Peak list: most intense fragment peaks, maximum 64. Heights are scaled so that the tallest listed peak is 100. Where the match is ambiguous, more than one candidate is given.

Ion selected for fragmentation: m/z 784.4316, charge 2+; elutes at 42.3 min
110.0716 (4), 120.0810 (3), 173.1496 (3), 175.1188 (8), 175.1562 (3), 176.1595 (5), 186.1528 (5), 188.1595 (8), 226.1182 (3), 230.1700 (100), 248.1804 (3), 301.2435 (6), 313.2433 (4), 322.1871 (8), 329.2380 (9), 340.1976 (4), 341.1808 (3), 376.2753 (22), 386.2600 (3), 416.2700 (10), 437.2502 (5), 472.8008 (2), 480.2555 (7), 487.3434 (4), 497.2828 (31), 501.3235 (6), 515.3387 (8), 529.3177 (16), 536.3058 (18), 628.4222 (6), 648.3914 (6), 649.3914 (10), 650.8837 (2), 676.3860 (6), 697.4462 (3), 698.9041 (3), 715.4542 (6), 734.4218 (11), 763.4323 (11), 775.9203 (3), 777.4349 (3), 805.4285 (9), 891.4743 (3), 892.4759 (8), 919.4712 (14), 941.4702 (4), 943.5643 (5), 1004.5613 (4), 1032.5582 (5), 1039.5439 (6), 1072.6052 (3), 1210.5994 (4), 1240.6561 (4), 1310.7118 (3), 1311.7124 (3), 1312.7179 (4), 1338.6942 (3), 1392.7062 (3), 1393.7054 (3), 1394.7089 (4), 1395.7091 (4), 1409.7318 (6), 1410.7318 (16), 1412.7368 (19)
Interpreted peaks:
376.28: y1
536.31: y2
649.39: y3
763.43: y4
892.48: y5
1039.54: y6
529.32: b2
676.39: b3
805.43: b4
919.47: b5
1032.56: b6
501.32: a2
648.39: a3
777.43: a4
891.47: a5
1004.56: a6
775.92: p-17(2+)
120.08: immonium F
230.17: tag ion
Rank 1: (+229.16)-AK(+100.02)FENLC(+57.02)K(+229.16) 0.90
Molecular formula: C64[13C]8H116N14[15N]2O20S; Monoisotopic mass: 1566.8482 Da; Mass error: +0.3 ppm; Cleavages seen: 6 of 7; Protein: Heat shock protein HSP 90-beta (Hsp90ab1, P11499); Protein's organism: Mus musculus; Observed mass: 1566.849 Da

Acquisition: The sample under study is from Mus musculus. Recorded for this sample: strain: C57BL/6 background; material: tibialis anterior muscle; health: mixed: healthy and Duchenne muscular dystrophy models; multiplexed genotypes: wild type, mdx, mdx52 (3 mice each); fraction: IEF fraction 52. The peptides result from digestion with trypsin. Setup: Q Exactive, HCD.